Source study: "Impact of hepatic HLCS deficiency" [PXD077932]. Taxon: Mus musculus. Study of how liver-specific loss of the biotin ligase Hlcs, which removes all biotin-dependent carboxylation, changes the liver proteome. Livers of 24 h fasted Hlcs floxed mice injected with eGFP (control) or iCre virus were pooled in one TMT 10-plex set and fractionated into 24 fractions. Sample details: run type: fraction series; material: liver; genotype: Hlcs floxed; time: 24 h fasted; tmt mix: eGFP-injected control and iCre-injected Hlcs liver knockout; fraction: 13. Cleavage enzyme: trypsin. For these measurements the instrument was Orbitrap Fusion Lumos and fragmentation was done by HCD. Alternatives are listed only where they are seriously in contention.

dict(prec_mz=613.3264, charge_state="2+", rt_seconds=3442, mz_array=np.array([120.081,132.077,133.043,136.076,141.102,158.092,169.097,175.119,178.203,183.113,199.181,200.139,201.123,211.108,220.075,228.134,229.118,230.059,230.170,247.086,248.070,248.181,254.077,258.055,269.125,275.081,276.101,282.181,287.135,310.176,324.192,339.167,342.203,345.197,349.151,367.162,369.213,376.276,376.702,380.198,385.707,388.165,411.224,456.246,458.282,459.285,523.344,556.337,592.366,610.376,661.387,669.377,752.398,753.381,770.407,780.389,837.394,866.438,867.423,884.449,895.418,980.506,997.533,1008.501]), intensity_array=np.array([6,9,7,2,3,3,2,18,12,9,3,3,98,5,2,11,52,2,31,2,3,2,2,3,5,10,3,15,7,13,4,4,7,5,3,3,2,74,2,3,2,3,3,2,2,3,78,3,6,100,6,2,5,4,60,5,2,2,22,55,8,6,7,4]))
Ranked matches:
1) DLLNC[+57.0215]SFK[+229.1629] (99%)
Chemical formula: C51[13C]4H89N12[15N]O16S; Error: +0.6 ppm; Explained intensity: 80%; Bonds covered: 6 of 7; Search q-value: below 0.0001; Protein match: Nicotinamide phosphoribosyltransferase (Nampt, Q99KQ4); Neutral mass: 1224.638 Da; Order not shown by the fragments: D1-L2
Fragment annotation:
- y(1), 376.28
- y(2), 523.34
- y(3), 610.38
- y(4), 770.41
- y(4)++, 385.71
- y(5), 884.45
- y(6), 997.53
- b(2), 229.12
- b(3), 342.20
- b(4), 456.25
- y(3)-H2O, 592.37
- y(4)-H2O, 752.40
- y(4)-NH3, 753.38
- y(4)-H2O++, 376.70
- y(5)-H2O, 866.44
- y(5)-NH3, 867.42
- y(6)-NH3, 980.51
- b(2)-H2O, 211.11
- b(3)-H2O, 324.19
- a(2), 201.12
- internal LN-CO, 200.14
- internal C[+57.0215]S-CO, 220.08
- internal LN, 228.13
- internal C[+57.0215]S-H2O, 230.06
- internal NC[+57.0215]-CO, 247.09
- internal C[+57.0215]S, 248.07
- internal NC[+57.0215], 275.08
- internal LNC[+57.0215], 388.17
- F immonium, 120.08
- C(cam) immonium, 133.04
- cleaved tag, 230.17